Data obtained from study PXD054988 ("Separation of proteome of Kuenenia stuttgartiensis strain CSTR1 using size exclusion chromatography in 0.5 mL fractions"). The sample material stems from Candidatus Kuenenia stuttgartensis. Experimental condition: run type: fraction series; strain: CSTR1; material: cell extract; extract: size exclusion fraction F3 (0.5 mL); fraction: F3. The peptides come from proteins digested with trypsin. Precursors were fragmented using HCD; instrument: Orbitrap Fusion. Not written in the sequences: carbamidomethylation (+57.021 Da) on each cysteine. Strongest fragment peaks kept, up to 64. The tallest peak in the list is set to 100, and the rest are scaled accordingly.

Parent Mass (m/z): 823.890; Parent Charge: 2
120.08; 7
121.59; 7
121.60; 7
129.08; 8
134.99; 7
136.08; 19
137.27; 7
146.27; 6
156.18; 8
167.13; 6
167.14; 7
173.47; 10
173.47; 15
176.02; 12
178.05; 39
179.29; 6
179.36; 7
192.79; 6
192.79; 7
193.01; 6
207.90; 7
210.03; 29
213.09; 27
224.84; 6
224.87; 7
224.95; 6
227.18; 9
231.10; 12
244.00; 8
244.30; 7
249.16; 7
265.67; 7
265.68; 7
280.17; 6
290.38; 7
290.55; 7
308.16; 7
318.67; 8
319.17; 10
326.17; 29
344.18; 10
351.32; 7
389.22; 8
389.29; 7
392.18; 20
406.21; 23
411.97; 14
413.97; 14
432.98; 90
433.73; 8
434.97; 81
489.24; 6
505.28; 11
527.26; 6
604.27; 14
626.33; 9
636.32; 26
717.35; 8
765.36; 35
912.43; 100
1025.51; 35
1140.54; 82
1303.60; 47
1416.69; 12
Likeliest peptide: ETLYDIFEMVSGSR (prob. 0.99)
Formula: C72H111N17O25S
Calculated monoisotopic mass: 1645.7658 Da
Matched intensity: 49%
Cleavages seen: 10 of 13
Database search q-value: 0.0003
Protein match: NADH-quinone oxidoreductase subunit D (nuoD, Q1PWG8)
Position in protein: 141-154
Species: Kuenenia stuttgartiensis
Stretches of unproven order: E1-T2, G12-R14
Explained peaks:
120.08; 7 <imm. F>
121.59; 7 <?>
121.60; 7 <?>
129.08; 8 <?>
134.99; 7 <?>
136.08; 19 <imm. Y>
137.27; 7 <?>
146.27; 6 <?>
156.18; 8 <?>
167.13; 6 <?>
167.14; 7 <?>
173.47; 10 <?>
173.47; 15 <?>
176.02; 12 <?>
178.05; 39 <?>
179.29; 6 <?>
179.36; 7 <?>
192.79; 6 <?>
192.79; 7 <?>
193.01; 6 <?>
207.90; 7 <?>
210.03; 29 <?>
213.09; 27 <b2-H2O>
224.84; 6 <?>
224.87; 7 <?>
224.95; 6 <?>
227.18; 9 <?>
231.10; 12 <b2>
244.00; 8 <?>
244.30; 7 <?>
249.16; 7 <?>
265.67; 7 <?>
265.68; 7 <?>
280.17; 6 <?>
290.38; 7 <?>
290.55; 7 <?>
308.16; 7 <?>
318.67; 8 <?>
319.17; 10 <y3>
326.17; 29 <b3-H2O>
344.18; 10 <b3>
351.32; 7 <?>
389.22; 8 <?>
389.29; 7 <?>
392.18; 20 <internal LYD>
406.21; 23 <y4>
411.97; 14 <?>
413.97; 14 <?>
432.98; 90 <?>
433.73; 8 <?>
434.97; 81 <?>
489.24; 6 <b4-H2O>
505.28; 11 <y5>
527.26; 6 <?>
604.27; 14 <b5-H2O>
626.33; 9 <?>
636.32; 26 <y6>
717.35; 8 <b6-H2O>
765.36; 35 <y7>
912.43; 100 <y8>
1025.51; 35 <y9>
1140.54; 82 <y10>
1303.60; 47 <y11>
1416.69; 12 <y12>